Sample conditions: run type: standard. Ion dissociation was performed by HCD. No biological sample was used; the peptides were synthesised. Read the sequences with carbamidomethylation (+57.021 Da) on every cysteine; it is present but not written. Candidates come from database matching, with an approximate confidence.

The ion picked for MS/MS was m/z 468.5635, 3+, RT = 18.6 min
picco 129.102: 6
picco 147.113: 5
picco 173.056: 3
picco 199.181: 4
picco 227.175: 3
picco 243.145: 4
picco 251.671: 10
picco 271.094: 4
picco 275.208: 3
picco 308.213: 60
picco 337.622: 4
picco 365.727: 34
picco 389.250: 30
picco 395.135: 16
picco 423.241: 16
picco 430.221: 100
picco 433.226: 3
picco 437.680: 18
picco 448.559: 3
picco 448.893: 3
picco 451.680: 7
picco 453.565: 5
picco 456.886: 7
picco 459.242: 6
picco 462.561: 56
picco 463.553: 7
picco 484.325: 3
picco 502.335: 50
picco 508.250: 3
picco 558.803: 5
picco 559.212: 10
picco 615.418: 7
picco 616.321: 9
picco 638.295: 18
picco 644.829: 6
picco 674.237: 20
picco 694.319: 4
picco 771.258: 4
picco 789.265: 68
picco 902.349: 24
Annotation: 129.10 -> y1-H2O; 147.11 -> y1; 173.06 -> b2; 199.18 -> int. LL-CO; 227.18 -> int. LL; 243.15 -> int. NK; 251.67 -> y4^2+; 275.21 -> y2; 308.21 -> y5^2+; 337.62 -> b6^2+; 365.73 -> y6^2+; 389.25 -> y3; 395.14 -> b7^2+; 423.24 -> y7^2+; 430.22 -> y11^3+; 451.68 -> b8^2+; 462.56 -> precursor-H2O^3+; 484.33 -> y4-H2O; 502.34 -> y4; 558.80 -> y9^2+; 559.21 -> b5; 615.42 -> y5; 616.32 -> y10^2+; 644.83 -> y11^2+; 674.24 -> b6; 771.26 -> b7-H2O; 789.27 -> b7; 902.35 -> b8
Top hit: DGDRDDDLLNKK
Conf.: 99%
Not ruled out: none close
Formula: C56H94N18O24; Explained intensity: 88%; Backbone bonds with an ion: 10 of 11; Order taken from the database: R4-D5